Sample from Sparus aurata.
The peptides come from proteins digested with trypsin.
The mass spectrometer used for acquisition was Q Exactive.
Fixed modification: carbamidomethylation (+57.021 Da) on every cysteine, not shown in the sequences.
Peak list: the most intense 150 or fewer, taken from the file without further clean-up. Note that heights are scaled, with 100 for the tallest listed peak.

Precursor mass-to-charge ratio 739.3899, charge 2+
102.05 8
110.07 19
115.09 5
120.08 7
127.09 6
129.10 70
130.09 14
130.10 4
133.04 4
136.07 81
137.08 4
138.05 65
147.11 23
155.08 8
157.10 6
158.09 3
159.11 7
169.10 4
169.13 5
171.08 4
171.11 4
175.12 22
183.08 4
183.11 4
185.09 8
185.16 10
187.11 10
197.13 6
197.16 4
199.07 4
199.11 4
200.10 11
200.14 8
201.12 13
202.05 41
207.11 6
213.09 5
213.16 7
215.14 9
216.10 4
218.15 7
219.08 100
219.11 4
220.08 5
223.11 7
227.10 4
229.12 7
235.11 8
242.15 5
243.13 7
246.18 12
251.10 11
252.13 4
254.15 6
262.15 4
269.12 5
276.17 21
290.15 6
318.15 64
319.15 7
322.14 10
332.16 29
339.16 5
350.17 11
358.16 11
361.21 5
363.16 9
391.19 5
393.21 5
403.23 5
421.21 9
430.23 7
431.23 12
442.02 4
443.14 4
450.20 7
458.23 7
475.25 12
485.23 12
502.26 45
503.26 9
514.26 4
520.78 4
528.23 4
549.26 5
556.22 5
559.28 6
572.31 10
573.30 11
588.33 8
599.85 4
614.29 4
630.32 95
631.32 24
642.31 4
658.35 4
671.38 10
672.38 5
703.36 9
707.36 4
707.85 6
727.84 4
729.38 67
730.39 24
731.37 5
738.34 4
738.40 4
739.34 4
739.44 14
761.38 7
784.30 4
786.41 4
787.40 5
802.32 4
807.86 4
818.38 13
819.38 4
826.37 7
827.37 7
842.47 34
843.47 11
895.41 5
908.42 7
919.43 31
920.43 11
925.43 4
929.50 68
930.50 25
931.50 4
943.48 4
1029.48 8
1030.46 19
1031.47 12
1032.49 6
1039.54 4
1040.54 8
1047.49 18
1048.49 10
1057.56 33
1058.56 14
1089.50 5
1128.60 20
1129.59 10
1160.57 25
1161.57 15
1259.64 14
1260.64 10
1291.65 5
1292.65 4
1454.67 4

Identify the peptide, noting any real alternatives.
1. VSYAQSLVGAPETR, 99%

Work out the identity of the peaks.
immonium E 102.05 | immonium Y 136.07 | immonium Y+i 137.08 | y1-NH3 158.09 | a2 159.11 | b2-H2O 169.10 | y1 175.12 | b2 187.11 | y2 276.17 | int. SYA 322.14 | b3-H2O 332.16 | b3 350.17 | int. YAQ 363.16 | a4 393.21 | b4 421.21 | int. SYAQ 450.20 | y4-NH3 485.23 | y4 502.26 | y4+i 503.26 | b5 549.26 | y5 573.30 | y6 630.32 | y6+i 631.32 | y7 729.38 | y7+i 730.39 | b7-H2O 731.37 | y8 842.47 | y8+i 843.47 | y9 929.50 | y9+i 930.50 | y9+2i 931.50 | y10-H2O 1039.54 | y10-NH3 1040.54 | y10 1057.56 | y10+i 1058.56 | y11 1128.60 | y11+i 1129.59 | y12 1291.65 | y12+i 1292.65